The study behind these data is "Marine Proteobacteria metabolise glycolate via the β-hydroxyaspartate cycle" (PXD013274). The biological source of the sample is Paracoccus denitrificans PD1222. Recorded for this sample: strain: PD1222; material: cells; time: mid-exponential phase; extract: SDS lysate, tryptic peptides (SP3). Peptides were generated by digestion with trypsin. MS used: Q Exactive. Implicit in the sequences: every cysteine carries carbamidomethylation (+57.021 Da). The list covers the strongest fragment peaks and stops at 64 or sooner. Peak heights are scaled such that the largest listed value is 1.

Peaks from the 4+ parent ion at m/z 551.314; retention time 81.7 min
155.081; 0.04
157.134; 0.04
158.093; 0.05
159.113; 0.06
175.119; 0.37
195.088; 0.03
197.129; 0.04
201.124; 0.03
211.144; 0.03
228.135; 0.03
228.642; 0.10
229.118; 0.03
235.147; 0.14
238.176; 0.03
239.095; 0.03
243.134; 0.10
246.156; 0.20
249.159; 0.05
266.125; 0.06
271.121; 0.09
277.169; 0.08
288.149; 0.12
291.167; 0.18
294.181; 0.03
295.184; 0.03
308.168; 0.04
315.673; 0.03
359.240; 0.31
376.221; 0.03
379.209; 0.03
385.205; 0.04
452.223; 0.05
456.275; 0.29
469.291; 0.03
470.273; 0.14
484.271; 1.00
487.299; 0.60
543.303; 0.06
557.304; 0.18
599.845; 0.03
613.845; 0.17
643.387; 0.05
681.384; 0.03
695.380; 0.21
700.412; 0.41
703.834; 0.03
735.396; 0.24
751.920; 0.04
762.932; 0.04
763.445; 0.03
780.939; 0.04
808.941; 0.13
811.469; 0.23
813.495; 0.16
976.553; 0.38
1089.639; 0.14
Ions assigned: y1 = 175.119 | y2 = 246.156 | y3 = 359.240 | y4 = 487.299 | y6 = 643.387 | y7 = 700.412 | y8 = 813.495 | y10 = 1089.639 | y15++ = 762.932 | y16++ = 811.469 | b2 = 288.149 | b3 = 385.205 | b4 = 484.271 | b5++ = 291.167 | b7 = 735.396 | b11++ = 557.304 | b12++ = 613.845 | b13++ = 695.380 | b14++ = 751.920 | b16++ = 808.941 | y1-NH3 = 158.093 | y4-H2O = 469.291 | y4-NH3 = 470.273 | b2-NH3 = 271.121 | a4 = 456.275 | internal-PG = 155.081 | internal-GH = 195.088 | internal-PV = 197.129 | internal-VQ = 228.135 | internal-AGH = 266.125 | internal-PVP = 294.181 | internal-LAGH = 379.209
Sequence: MRPVPPGLAGHLYLGGVQLAR (confidence 0.99)
Modified residues: none | Monoisotopic mass: 2201.2255 Da | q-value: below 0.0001 | Protein's organism: Paracoccus denitrificans